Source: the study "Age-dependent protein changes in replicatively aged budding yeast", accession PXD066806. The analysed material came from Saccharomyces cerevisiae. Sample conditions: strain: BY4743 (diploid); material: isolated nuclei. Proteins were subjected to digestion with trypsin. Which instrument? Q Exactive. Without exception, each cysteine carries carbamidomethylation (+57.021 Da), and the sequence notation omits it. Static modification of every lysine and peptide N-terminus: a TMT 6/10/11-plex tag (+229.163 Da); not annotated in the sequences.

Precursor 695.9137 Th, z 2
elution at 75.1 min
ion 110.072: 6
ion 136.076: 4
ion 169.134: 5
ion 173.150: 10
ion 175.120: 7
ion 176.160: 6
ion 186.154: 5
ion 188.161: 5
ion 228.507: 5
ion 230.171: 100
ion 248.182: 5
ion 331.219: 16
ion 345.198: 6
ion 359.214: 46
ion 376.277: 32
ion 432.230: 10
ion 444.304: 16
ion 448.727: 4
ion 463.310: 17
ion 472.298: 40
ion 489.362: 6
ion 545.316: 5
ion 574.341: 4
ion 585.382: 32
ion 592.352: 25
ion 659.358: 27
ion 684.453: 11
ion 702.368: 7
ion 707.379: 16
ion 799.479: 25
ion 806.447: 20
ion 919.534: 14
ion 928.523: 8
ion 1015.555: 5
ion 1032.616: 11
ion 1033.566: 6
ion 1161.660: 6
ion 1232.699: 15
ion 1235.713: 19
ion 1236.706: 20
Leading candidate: EIIVDESK - almost certain
Modifications: only the fixed ones; Calculated mass: 1389.8121 Da; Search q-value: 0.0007; Protein: ATP-dependent RNA helicase MAK5 (MAK5, P38112); Protein's organism: Saccharomyces cerevisiae; Precursor neutral mass: 1389.813 Da; Termini: one end was not made by the enzyme; Order taken from the database: none
Peak identities: tag ion = 230.17, a1 = 331.22, b1 = 359.21, y1 = 376.28, a2 = 444.30, y2 = 463.31, b2 = 472.30, y3-H2O = 574.34, b3 = 585.38, y3 = 592.35, b4 = 684.45, y4 = 707.38, b5 = 799.48, y5 = 806.45, y6 = 919.53, b6 = 928.52, b7 = 1015.56, y7 = 1032.62